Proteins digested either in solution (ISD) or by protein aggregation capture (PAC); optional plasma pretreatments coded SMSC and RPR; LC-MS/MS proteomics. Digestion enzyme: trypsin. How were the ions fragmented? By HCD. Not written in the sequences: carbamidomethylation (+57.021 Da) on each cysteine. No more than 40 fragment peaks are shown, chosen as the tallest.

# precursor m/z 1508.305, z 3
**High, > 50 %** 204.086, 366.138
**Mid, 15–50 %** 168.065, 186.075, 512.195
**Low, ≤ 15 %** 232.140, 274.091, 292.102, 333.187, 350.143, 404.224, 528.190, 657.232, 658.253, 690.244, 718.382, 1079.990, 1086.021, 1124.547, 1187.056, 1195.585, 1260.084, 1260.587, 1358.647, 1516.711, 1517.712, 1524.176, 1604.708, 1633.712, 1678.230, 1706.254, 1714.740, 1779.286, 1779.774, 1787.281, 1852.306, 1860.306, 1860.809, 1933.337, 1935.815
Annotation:
y2 +GR	232.140
y3 +T	333.187
y4 +A	404.224
y7 +SNL	718.382
y10 +CFV	1124.547
y11 +A	1195.585
y12 +Y	1358.647
y14 +GT	1516.711
ox HexNAc-2H2O	168.065
ox HexNAc-H2O	186.075
ox HexNAc	204.086
ox NeuAc-H2O	274.091
ox NeuAc	292.102
ox HexHexNAc	366.138
ox HexHexNAcFuc	512.195
ox Hex2HexNAc	528.190
ox HexHexNAcNeuAc	657.232
Y1++	1187.056
Y1+Fuc++	1260.084
Y1+Fuc++ isotope	1260.587
y14 isotope	1517.712
Sequence: ITPNNN[+2350.8304]GTYACFVSNLATGR as its M+2 isotope - fairly confident, 90%
Modified residues: an N-glycan of composition HexNAc4Hex5Fuc1NeuAc2 on N6
Elemental formula: C182H290N34O96S
Monoisotopic mass: 4519.8577 Da
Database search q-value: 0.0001
Neutral mass: 4521.893 Da (M+2 peak)